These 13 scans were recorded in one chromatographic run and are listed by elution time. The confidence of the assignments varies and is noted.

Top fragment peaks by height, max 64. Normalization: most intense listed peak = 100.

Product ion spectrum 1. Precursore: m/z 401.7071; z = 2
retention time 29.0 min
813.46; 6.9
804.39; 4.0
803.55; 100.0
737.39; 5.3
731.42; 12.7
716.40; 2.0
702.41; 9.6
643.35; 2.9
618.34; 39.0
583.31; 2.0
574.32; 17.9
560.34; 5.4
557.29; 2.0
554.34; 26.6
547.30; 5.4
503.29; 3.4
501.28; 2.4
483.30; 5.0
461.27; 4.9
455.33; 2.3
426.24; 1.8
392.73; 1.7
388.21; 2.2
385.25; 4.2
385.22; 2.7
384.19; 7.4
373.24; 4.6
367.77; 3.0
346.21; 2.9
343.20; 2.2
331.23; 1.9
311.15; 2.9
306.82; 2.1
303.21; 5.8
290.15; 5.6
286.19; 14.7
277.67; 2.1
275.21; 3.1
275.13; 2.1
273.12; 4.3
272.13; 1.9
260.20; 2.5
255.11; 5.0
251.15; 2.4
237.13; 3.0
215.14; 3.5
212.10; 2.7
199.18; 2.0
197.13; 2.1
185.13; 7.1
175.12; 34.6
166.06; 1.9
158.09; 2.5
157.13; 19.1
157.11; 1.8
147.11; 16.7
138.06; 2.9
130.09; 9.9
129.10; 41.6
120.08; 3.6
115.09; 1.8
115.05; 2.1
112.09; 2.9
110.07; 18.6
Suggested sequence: GGNQDALK (confidence 80%)
Assignments:
b2	115.05
y1-H2O	129.10
y1-NH3	130.09
y1	147.11
y2	260.20
y3	331.23
y5-NH3	557.29
y5	574.32

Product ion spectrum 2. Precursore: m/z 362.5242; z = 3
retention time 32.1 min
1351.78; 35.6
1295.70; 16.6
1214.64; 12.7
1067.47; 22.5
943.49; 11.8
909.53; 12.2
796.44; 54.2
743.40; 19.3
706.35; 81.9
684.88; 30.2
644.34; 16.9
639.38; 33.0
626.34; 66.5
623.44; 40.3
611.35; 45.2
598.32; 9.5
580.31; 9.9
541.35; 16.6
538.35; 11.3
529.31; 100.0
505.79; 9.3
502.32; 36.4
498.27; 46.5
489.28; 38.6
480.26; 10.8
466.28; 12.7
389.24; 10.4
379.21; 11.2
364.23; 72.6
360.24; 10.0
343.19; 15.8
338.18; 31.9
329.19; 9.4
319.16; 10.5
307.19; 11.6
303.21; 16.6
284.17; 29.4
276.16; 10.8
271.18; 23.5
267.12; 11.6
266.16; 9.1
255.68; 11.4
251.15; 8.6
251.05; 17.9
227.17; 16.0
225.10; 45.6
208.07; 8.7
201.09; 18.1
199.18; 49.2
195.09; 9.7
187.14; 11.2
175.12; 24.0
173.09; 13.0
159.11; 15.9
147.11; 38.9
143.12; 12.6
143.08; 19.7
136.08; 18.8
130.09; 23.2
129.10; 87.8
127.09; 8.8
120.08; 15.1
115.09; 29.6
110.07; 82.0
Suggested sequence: AAAEVDPEKR (confidence 90%)
Calculated mass: 1084.5513 Da; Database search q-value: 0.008
Assignments:
a2	115.09
b2	143.08
y1	175.12
y2	303.21
y4	529.31
y5	644.34
y6	743.40
y8	943.49

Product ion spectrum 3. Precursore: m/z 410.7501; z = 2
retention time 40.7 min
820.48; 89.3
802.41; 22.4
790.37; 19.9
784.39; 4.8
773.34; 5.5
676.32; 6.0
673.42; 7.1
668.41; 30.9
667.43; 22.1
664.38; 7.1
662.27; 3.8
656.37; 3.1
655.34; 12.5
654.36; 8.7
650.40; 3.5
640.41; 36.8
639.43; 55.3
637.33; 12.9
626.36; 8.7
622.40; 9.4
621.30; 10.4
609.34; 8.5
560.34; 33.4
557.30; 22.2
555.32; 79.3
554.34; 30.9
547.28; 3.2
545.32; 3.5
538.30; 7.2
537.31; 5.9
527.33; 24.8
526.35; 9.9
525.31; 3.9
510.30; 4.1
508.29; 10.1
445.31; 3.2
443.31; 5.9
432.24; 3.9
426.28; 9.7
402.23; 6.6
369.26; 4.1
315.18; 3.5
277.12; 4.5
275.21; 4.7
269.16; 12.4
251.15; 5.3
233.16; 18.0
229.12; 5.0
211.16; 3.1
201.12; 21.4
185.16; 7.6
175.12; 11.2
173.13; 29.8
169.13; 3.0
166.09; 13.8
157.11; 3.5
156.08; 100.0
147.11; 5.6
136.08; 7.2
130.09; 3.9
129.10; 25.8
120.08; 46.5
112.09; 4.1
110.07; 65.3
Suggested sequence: not identified

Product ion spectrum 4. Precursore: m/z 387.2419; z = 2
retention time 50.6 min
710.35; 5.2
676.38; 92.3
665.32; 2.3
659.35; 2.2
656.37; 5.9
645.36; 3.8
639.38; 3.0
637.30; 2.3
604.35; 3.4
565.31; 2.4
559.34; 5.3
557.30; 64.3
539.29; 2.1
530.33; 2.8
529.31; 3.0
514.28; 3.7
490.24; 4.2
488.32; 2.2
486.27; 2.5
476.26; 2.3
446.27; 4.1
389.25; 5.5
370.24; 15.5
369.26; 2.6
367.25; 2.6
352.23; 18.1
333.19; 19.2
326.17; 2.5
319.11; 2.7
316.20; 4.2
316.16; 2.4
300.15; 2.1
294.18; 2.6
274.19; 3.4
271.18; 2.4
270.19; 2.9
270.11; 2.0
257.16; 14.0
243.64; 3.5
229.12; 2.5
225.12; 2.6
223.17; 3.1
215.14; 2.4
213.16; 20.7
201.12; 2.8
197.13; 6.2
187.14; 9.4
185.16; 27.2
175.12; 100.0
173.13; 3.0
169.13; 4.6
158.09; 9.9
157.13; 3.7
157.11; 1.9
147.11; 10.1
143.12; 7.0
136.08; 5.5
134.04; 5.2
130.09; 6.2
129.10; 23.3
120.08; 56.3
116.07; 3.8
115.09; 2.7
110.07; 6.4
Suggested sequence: not identified

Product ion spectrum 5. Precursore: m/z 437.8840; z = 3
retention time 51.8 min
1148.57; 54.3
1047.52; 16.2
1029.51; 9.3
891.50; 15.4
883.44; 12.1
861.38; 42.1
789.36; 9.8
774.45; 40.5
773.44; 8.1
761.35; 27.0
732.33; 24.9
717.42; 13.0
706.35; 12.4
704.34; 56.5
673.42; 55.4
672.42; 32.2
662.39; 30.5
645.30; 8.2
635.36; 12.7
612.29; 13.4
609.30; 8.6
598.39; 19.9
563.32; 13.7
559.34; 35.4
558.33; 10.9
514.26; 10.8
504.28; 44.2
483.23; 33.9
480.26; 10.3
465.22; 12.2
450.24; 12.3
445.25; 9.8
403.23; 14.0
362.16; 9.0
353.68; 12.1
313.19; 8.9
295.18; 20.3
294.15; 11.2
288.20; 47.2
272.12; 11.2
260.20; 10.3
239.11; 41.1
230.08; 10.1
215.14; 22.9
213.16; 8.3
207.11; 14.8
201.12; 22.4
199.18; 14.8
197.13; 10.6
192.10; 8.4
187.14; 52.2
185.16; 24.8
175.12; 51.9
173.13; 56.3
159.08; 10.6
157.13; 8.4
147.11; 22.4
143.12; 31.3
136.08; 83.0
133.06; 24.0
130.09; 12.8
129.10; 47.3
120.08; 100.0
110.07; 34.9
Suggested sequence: YTDRIEMDLR (confidence 70%)
Assignments:
Y immonium	136.08
y1	175.12
y2	288.20
y3	403.23
y5-H2O	645.30
b6-NH3	761.35
y8-H2O	1029.51
y8	1047.52
y9	1148.57

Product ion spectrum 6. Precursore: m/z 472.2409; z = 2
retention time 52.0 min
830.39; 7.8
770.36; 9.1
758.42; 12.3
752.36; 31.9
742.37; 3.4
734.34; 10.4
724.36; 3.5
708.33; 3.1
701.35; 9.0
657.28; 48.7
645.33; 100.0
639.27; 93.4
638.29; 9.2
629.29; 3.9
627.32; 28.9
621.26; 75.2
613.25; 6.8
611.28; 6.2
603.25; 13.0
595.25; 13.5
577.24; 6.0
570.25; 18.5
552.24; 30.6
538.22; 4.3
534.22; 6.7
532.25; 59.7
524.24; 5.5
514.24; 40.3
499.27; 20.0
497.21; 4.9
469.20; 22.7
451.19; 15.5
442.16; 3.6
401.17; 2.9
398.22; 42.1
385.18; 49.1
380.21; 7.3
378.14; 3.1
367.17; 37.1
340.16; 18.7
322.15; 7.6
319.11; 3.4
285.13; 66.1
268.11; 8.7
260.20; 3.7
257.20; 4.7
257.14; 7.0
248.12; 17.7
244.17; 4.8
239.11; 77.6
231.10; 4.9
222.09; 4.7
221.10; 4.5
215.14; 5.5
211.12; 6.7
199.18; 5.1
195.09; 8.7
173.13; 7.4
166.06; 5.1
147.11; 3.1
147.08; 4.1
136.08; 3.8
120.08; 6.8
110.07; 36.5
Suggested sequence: IEYYDLK (confidence 35%)
Assignments:
Y immonium	136.08
y1	147.11
a2	215.14
y2	260.20
y5	701.35
y6	830.39

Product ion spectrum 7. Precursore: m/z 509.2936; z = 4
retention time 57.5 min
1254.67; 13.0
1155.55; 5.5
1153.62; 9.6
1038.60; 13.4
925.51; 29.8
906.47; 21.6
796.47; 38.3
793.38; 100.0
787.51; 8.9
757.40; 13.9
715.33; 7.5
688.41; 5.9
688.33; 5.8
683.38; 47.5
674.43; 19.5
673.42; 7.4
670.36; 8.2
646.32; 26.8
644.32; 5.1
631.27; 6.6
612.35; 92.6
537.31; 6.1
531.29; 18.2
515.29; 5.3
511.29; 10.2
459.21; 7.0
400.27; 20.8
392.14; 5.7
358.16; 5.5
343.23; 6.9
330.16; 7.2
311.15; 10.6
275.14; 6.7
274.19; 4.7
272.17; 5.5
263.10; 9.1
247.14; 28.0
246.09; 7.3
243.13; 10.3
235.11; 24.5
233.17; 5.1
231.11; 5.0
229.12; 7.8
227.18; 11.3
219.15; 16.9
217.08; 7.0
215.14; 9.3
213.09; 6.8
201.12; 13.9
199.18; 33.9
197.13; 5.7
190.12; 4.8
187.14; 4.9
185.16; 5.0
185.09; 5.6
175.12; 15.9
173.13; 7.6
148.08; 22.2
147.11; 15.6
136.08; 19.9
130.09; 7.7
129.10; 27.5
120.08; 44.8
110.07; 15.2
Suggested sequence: unidentified

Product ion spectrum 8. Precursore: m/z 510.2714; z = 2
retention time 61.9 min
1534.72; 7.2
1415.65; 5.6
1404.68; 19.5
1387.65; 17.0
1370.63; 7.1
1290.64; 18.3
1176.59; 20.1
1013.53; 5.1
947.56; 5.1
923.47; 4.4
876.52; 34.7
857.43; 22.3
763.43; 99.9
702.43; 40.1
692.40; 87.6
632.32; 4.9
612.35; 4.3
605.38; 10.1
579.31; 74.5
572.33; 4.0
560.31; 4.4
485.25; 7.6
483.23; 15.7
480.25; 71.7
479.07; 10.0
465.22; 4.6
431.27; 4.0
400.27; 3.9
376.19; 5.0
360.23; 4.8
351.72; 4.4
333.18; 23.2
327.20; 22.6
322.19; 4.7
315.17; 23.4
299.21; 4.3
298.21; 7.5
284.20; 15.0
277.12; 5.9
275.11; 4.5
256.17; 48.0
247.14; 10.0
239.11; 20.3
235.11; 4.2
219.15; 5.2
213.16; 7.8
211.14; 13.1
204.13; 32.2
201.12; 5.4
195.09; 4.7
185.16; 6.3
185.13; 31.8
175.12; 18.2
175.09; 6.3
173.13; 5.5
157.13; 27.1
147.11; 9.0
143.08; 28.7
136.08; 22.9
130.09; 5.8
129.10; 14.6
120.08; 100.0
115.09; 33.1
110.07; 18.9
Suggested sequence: MADPGLFLR (confidence 60%)
Assignments:
F immonium	120.08
a2	175.09
y1	175.12
y6++	351.72
y5	605.38
y6	702.43
Likely also present: AALAIVFEGK (2+, m/z 509.80): b2 143.08, y1 147.11, y2 204.13, b3 256.17, b4 327.20, y3 333.18, y4 480.25, y5 579.31, y6 692.40, y7 763.43, y8 876.52, y9 947.56

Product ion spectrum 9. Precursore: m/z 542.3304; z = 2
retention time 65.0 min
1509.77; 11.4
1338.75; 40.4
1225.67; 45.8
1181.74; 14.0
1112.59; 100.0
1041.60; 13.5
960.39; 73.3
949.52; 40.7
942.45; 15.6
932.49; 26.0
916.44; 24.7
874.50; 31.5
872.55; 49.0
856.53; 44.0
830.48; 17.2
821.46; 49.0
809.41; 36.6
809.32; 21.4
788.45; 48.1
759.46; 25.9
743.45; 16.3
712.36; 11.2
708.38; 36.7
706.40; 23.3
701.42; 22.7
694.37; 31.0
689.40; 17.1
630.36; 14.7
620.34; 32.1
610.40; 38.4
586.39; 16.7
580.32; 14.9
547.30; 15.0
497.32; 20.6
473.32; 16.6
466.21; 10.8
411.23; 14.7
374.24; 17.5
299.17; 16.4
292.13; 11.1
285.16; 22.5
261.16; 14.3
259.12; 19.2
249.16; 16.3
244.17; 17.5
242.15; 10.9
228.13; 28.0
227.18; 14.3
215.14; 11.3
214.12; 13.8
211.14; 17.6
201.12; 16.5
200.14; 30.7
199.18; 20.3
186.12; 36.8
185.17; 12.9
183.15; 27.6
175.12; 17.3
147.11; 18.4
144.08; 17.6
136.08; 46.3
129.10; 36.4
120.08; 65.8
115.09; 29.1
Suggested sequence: unassigned
Several fragments fit a peptide of similar m/z: SYKQLPLLLYQIQNKYR (4+, m/z 542.81): y1 175.12, y4 580.32, b5 620.34, y5 708.38, y6 821.46, b7 830.48, y7 949.52, y8 1112.59, y9 1225.67, y10 1338.75

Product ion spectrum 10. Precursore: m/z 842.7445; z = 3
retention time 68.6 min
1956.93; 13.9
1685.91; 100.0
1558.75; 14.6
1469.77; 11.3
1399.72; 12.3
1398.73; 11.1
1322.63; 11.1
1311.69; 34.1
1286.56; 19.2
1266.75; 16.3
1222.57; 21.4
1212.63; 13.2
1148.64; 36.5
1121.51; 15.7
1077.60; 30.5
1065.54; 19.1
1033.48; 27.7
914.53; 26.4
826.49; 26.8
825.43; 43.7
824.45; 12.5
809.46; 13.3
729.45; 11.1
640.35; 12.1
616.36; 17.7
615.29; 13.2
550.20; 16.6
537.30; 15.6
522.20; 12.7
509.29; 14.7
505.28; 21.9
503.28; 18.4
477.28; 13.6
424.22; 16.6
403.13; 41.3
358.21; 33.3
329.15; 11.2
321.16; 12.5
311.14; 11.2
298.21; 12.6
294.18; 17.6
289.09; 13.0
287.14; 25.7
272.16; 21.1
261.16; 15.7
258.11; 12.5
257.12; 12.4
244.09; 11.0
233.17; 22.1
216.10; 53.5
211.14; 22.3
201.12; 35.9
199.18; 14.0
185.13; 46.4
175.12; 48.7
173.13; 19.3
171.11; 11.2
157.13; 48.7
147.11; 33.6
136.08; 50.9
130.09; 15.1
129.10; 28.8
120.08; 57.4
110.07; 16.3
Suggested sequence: ALEGAQSAGAETDLFHLYDLNYK (confidence 85%)
Calculated mass: 2525.2074 Da; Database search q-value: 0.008
Assignments:
H immonium	110.07
F immonium	120.08
y1-H2O	129.10
y1-NH3	130.09
Y immonium	136.08
y1	147.11
a2	157.13
b2	185.13
int. SAG	216.10
int. GAQ	257.12
int. EGA	258.11
int. AQS	287.14
int. AGAE	329.15
y3	424.22
y4	537.30
y8	1065.54
y17	1956.93

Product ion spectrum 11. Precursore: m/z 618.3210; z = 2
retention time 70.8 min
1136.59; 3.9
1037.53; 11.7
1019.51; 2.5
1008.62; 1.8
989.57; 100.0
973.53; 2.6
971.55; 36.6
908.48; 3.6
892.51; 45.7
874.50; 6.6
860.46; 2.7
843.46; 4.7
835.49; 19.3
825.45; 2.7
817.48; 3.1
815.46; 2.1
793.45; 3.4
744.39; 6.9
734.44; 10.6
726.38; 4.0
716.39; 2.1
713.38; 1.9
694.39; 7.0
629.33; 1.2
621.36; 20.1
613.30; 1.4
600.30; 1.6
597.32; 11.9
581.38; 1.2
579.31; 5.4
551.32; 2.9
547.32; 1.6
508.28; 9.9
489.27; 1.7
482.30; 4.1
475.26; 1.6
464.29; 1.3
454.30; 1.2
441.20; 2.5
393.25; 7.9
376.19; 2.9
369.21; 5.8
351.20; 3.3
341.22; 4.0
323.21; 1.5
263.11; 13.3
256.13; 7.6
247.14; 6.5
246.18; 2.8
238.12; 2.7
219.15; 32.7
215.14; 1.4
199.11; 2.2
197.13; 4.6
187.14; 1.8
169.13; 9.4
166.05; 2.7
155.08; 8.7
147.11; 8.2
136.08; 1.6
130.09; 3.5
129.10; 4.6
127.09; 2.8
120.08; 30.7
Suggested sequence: no peptide assigned

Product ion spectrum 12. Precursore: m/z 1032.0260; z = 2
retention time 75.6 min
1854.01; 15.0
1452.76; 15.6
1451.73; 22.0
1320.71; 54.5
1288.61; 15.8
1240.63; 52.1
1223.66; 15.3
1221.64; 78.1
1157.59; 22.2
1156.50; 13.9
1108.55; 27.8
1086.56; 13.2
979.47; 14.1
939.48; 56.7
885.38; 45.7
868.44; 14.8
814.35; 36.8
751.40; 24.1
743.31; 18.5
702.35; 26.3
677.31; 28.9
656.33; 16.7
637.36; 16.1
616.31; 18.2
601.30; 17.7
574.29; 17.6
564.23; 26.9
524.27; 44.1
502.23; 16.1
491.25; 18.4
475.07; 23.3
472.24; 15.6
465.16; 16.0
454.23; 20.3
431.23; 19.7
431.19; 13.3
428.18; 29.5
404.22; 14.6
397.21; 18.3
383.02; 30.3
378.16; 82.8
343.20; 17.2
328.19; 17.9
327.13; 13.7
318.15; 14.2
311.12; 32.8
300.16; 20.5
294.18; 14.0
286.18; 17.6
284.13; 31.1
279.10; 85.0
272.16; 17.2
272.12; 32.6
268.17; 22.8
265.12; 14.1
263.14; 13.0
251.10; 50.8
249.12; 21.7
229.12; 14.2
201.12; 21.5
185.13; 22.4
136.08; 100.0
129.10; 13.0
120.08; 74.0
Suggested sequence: LATYYMVLDEINITEFK (confidence 99%)
Calculated mass: 2062.0333 Da; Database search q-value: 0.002
Assignments:
F immonium	120.08
y1-H2O	129.10
Y immonium	136.08
b2	185.13
b3-H2O	268.17
b3	286.18
y2	294.18
int. VLD	328.19
int. TEF	378.16
int. TYY	428.18
b4-H2O	431.23
int. ITEF	491.25
y4	524.27
y5	637.36
y6	751.40
y9	1108.55
y10	1221.64
y11	1320.71
y12	1451.73

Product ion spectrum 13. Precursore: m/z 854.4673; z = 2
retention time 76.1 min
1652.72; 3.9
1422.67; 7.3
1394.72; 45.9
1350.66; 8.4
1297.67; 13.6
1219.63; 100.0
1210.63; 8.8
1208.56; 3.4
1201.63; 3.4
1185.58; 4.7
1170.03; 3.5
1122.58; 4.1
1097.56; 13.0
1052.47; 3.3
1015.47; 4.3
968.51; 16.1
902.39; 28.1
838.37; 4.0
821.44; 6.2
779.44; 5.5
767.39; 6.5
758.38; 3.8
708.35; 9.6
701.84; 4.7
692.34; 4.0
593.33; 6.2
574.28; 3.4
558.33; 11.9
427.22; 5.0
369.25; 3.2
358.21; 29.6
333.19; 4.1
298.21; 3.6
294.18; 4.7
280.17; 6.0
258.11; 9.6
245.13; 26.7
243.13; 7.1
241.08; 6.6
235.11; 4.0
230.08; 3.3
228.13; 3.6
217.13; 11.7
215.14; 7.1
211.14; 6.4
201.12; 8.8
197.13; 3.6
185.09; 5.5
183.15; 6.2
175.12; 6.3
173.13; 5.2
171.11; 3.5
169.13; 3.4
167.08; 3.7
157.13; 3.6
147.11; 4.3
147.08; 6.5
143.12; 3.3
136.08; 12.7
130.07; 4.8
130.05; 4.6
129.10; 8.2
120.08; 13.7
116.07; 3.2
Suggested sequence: ISLPSIEFIDFEGLK (confidence 99%)
Calculated mass: 1706.9131 Da; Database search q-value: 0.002
Assignments:
F immonium	120.08
y1-H2O	129.10
y1	147.11
a2	173.13
b2	201.12
int. PSIE	427.22
int. PSIEF	574.28
y5	593.33
y6	708.35
y7	821.44
y8	968.51
y9	1097.56
y10	1210.63
y11	1297.67
y12	1394.72

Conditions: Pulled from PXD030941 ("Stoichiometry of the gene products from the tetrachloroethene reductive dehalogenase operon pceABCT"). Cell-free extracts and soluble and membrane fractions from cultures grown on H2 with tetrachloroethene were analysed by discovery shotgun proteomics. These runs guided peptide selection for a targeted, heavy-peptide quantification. The peptides result from digestion with trypsin. Spectra from Orbitrap Exploris 480.